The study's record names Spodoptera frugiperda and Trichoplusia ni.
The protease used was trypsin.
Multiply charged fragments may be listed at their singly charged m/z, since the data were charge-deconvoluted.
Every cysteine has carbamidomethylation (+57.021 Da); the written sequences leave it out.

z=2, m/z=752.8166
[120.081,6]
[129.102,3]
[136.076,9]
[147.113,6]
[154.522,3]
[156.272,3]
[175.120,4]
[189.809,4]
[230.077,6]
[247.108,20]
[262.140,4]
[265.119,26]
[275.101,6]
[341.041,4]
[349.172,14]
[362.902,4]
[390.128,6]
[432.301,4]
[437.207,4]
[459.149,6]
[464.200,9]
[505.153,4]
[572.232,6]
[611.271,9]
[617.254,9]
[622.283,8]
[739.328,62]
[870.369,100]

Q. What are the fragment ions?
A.
ion	m/z
immonium F	120.081
y1-H2O	129.102
immonium Y	136.076
y1	147.113
int. DN	230.077
y2	262.140
a2	265.119
b2-H2O	275.101
y3	349.172
b3-H2O	390.128
y4	464.200
b4-NH3	505.153
y5	611.271
b5-H2O	617.254
y7	739.328
y8	870.369

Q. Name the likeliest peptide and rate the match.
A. EYDNIMGAFDSDK
Confidence in the match: 0.99

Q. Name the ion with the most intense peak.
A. m/z 870.369 is due to y8, that is, the last 8 residues (MGAFDSDK), charge 1+.

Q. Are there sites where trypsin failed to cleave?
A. None present.

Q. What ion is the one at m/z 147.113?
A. You are looking at y1 at m/z 147.113, which corresponds to the last residue (K), charge 1+.

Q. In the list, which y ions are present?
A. y1, y2, y3, y4, y5, y7 and y8.